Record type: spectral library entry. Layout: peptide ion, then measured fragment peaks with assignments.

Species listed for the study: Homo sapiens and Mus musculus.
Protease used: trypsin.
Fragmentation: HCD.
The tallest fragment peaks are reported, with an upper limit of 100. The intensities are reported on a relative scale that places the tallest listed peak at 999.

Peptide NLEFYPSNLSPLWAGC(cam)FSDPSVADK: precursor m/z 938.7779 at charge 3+
101.071 -- 92
102.055 -- 84 Imm-E
104.053 -- 81
120.081 -- 460 Imm-F
129.102 -- 111 y1-H2O
130.065 -- 106
130.086 -- 141 y1-NH3
132.081 -- 112
133.043 -- 70 Imm-C(cam)
136.076 -- 298 Imm-Y
141.102 -- 102
147.113 -- 254 y1
157.097 -- 65 internal PS-CO
159.077 -- 62
159.092 -- 854 Imm-W
169.097 -- 107
171.113 -- 107 internal VA
175.119 -- 106
183.114 -- 83 internal LS-H2O
183.150 -- 202 internal PL-CO
185.092 -- 79 internal PS
197.128 -- 63
200.140 -- 436 a2
201.088 -- 59
201.124 -- 90 internal LS
211.109 -- 95 b2-NH3
211.144 -- 199 internal PL
215.140 -- 105
218.060 -- 65 internal GC(cam)
226.118 -- 120
228.135 -- 679 b2
229.117 -- 58
242.149 -- 70
262.140 -- 156 y2
281.125 -- 66 internal PSN-H2O
283.143 -- 69
284.163 -- 64 internal PSV
284.195 -- 66
286.137 -- 76
289.095 -- 74 internal AGC(cam)
297.156 -- 71
298.139 -- 141
298.174 -- 58 internal LSP
299.135 -- 137 internal PSN
303.398 -- 94
326.175 -- 58
333.177 -- 331 y3
339.165 -- 68 b3-H2O
357.177 -- 450 b3
384.226 -- 59
397.224 -- 78 internal PLW
411.223 -- 123
412.218 -- 139 internal PSNL
432.244 -- 74 y4
468.258 -- 99 internal PLWA
470.224 -- 107 internal PSVAD
476.249 -- 74 a4
481.243 -- 109
482.256 -- 62
499.251 -- 217 internal PSNLS
504.244 -- 197 b4
553.295 -- 103
598.318 -- 86 y6-H2O
616.332 -- 999 y6
650.284 -- 79 b5-NH3
667.306 -- 135 b5
709.392 -- 121
731.350 -- 110 y7
818.391 -- 312 y8
823.440 -- 79
825.406 -- 90
895.459 -- 82
921.398 -- 82
957.601 -- 79
961.475 -- 88
965.458 -- 292 y9
1034.446 -- 69
1044.637 -- 73
1045.625 -- 64
1076.072 -- 117
1076.556 -- 189
1078.531 -- 127 b9
1081.530 -- 59
1111.580 -- 118
1125.501 -- 112 y10
1147.116 -- 63
1147.574 -- 84
1148.553 -- 72
1165.559 -- 71 b10
1182.504 -- 486 y11
1233.614 -- 204
1253.554 -- 253 y12
1289.643 -- 92
1375.689 -- 71 b12
1390.765 -- 93
1439.618 -- 107 y13
1501.730 -- 60
1502.709 -- 66
1649.750 -- 84 y15
1650.774 -- 90
Confidence in the match: very high

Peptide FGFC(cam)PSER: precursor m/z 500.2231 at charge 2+
101.071 -- 47
102.056 -- 79 Imm-E
104.053 -- 85
110.072 -- 86
112.087 -- 37 Imm-R-NH3
120.071 -- 33
120.081 -- 999 Imm-F
120.091 -- 32
129.103 -- 389
130.087 -- 119
133.043 -- 79 Imm-C(cam)
136.076 -- 544
141.102 -- 69
143.118 -- 120
144.081 -- 156
147.113 -- 203
157.097 -- 86
157.134 -- 278
158.092 -- 47 y1-NH3
159.092 -- 35
165.102 -- 73
167.081 -- 31
170.060 -- 32
171.092 -- 34
171.113 -- 30
173.092 -- 32
173.129 -- 67
175.089 -- 52
175.119 -- 392 y1
177.102 -- 57 a2
183.113 -- 31
183.149 -- 30
185.129 -- 96
185.165 -- 37
186.087 -- 29
186.124 -- 31
187.071 -- 39
187.144 -- 37
191.118 -- 34
192.102 -- 166
195.077 -- 36
199.108 -- 54
199.181 -- 62
201.087 -- 40
201.124 -- 188
202.086 -- 31
205.098 -- 106 b2
213.160 -- 60
214.119 -- 68
215.140 -- 55
216.238 -- 281
219.113 -- 34
226.119 -- 30
227.101 -- 41
227.176 -- 39
229.118 -- 71
237.123 -- 214
241.083 -- 31
242.149 -- 48
243.135 -- 40
247.108 -- 37
258.144 -- 45
259.074 -- 29
265.119 -- 63
271.177 -- 97
272.172 -- 51
288.203 -- 41
299.208 -- 50
303.392 -- 29
303.432 -- 37
347.193 -- 34
352.164 -- 30 b3
363.191 -- 38
391.197 -- 37 y3
400.211 -- 44
417.246 -- 32
464.751 -- 87
471.222 -- 32 y4-NH3
483.330 -- 57
488.247 -- 388 y4
498.213 -- 36
503.264 -- 31
516.313 -- 34
529.349 -- 41
573.338 -- 143
614.322 -- 41
630.394 -- 91
648.278 -- 166 y5
658.246 -- 119
671.375 -- 51
672.383 -- 99
685.329 -- 41
702.404 -- 36
736.399 -- 235
771.332 -- 51
795.351 -- 59 y6
798.424 -- 40
816.456 -- 279
837.448 -- 61
852.368 -- 136 y7
Confidence in the match: very high

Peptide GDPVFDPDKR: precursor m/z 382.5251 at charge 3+
101.071 -- 91
102.055 -- 71
104.053 -- 266
110.071 -- 107
115.086 -- 48
116.071 -- 45
120.081 -- 999 Imm-F
127.051 -- 401
129.066 -- 91
129.103 -- 606
130.087 -- 309
136.076 -- 394
143.117 -- 50
145.061 -- 128 a2
147.113 -- 575
155.118 -- 48
156.076 -- 39
157.134 -- 381
159.077 -- 73
159.091 -- 105
165.103 -- 84
169.134 -- 480
170.061 -- 51
171.077 -- 66
172.115 -- 127
173.056 -- 159 b2
173.093 -- 42
173.129 -- 150
175.119 -- 363 y1
185.129 -- 154
185.165 -- 134
186.127 -- 40
187.145 -- 60
197.129 -- 279
199.181 -- 225
200.140 -- 66
201.123 -- 190
204.135 -- 77
207.113 -- 138
213.087 -- 54
215.139 -- 109
216.391 -- 515
216.418 -- 186
217.137 -- 272
218.152 -- 54
219.150 -- 122
221.128 -- 61
225.097 -- 49
229.119 -- 110
233.166 -- 100
234.144 -- 83
235.108 -- 95
243.132 -- 52
244.130 -- 43
246.180 -- 63
248.160 -- 136
258.150 -- 450 y4²⁺
260.196 -- 162
270.107 -- 41 b3
301.186 -- 363
303.214 -- 361 y2
303.430 -- 127
325.510 -- 64
361.247 -- 81
364.186 -- 193
418.241 -- 130 y3
459.222 -- 125 internal DPVF
467.375 -- 43
477.275 -- 46
487.256 -- 45 y8²⁺
489.302 -- 49
500.273 -- 52
515.292 -- 274 y4
518.281 -- 211
520.285 -- 43
530.328 -- 49
535.300 -- 68
536.287 -- 83
577.317 -- 119
578.322 -- 377
599.341 -- 60
630.322 -- 75 y5
631.355 -- 211
649.360 -- 421
777.386 -- 77 y6
1164.587 -- 58
Confidence in the match: very high

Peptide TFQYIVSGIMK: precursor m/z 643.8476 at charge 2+
101.072 -- 413 Imm-Q
102.056 -- 68
104.054 -- 81 Imm-M
110.072 -- 90
115.087 -- 36
120.081 -- 548 Imm-F
129.066 -- 36
129.102 -- 197 y1-H2O
130.065 -- 38
130.087 -- 101 y1-NH3
131.118 -- 46
136.076 -- 364 Imm-Y
141.102 -- 51
143.119 -- 60 internal GI-CO
147.113 -- 210 y1
157.134 -- 70
159.078 -- 48
159.092 -- 173
165.103 -- 40
169.097 -- 60
169.133 -- 50
171.113 -- 65 internal GI
173.129 -- 75
175.119 -- 165
176.107 -- 40
177.102 -- 41
183.150 -- 67
185.129 -- 46
185.165 -- 56 internal IV-CO
186.089 -- 50
186.125 -- 42
187.144 -- 94
197.129 -- 83
199.181 -- 145
200.139 -- 48
201.124 -- 74
211.144 -- 48
212.104 -- 64
213.161 -- 47 internal IV
214.119 -- 101
215.140 -- 114
217.135 -- 38 internal IM-CO
221.129 -- 999 a2
226.119 -- 52
227.175 -- 69
228.136 -- 58
233.165 -- 58
242.151 -- 50
243.134 -- 41
244.109 -- 50
244.166 -- 58
245.132 -- 37 internal IM
249.124 -- 224 b2
249.156 -- 42
251.102 -- 40
258.146 -- 65 internal SGI
260.197 -- 48
264.134 -- 64 internal QY-CO
276.136 -- 67 internal FQ
277.156 -- 46 internal YI
278.153 -- 166 y2
285.158 -- 56
292.131 -- 47 internal QY
295.141 -- 39
301.130 -- 38
303.177 -- 75
303.413 -- 100
311.173 -- 46
313.189 -- 58
342.203 -- 98
377.181 -- 153 b3
388.190 -- 46
448.259 -- 79 y4
510.782 -- 108 y9-H2O²⁺
530.239 -- 39
535.293 -- 227 y5
540.248 -- 39 b4
602.322 -- 58
634.360 -- 234 y6
656.336 -- 48
659.345 -- 191
696.441 -- 55
697.451 -- 56
714.377 -- 90
747.446 -- 178 y7
758.415 -- 79
826.444 -- 69
860.500 -- 75
879.444 -- 38
887.463 -- 53
910.508 -- 312 y8
911.524 -- 116
939.521 -- 60
973.585 -- 39
1002.490 -- 79
1021.537 -- 97 y9-NH3
1038.573 -- 127 y9
1039.560 -- 84
1059.508 -- 46
1073.528 -- 71
Confidence in the match: very high